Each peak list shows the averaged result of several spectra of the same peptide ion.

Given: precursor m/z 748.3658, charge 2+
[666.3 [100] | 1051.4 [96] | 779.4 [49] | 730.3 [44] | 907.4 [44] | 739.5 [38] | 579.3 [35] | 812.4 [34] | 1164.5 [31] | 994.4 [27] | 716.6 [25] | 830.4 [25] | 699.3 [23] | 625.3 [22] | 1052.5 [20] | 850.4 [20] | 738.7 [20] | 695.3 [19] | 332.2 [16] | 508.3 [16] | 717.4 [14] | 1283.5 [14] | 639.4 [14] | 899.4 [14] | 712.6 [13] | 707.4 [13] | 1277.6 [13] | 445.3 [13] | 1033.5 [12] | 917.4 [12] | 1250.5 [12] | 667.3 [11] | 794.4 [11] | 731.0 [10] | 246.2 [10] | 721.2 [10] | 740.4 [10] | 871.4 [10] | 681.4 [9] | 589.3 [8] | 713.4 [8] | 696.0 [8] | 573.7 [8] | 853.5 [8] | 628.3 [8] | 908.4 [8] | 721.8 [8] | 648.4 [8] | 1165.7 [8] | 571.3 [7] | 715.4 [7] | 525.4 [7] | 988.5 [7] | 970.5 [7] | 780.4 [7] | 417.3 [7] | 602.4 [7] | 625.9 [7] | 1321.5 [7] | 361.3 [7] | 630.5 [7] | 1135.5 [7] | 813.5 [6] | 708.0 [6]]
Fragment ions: 246.2 y2 +AR, 361.3 y3 +D, 508.3 y4 +M(ox), 579.3 y5 +A, 666.3 y6 +S, 779.4 y7 +L, 850.4 y8 +A, 907.4 y9 +G, 994.4 y10 +S, 1051.4 y11 +G, 1164.5 y12 +L, 1277.6 y13 +I, 639.4 y13²⁺, 332.2 b3 +AM(ox)I, 445.3 b4 +L, 589.3 b6 +GS, 717.4 b8 +GA, 830.4 b9 +L, 917.4 b10 +S, 988.5 b11 +A, 1135.5 b12 +M(ox), 1250.5 b13 +D, 1321.5 b14 +A, 648.4 y6-H2O, 1033.5 y11-H2O, 630.5 y13-H2O²⁺, 571.3 b6-H2O, 628.3 b7-H2O, 699.3 b8-H2O, 812.4 b9-H2O, 899.4 b10-H2O, 970.5 b11-H2O, 417.3 a4, 739.5 parent-H2O²⁺, 667.3 y6+i, 780.4 y7+i, 813.5 b9-H2O+i, 908.4 y9+i, 1052.5 y11+i, 1165.7 y12+i
Rank 1: AM(ox)ILGSGALSAM(ox)DAR, very strong, 99%
Modified residues: oxidation on M2 and oxidation on M12; Molecular formula: C60H106N18O22S2; Theoretical neutral mass: 1494.7170 Da; Matched intensity: 73%; Backbone bonds with an ion: 13 of 14; From protein: Lysophospholipase 1 (plb1, P78854); Order not fixed by the main ion series: A1-M2

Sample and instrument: The sample originates from Schizosaccharomyces pombe. The peptide ions were fragmented by CID. MS2 resolution: low (0.5 m/z tolerance).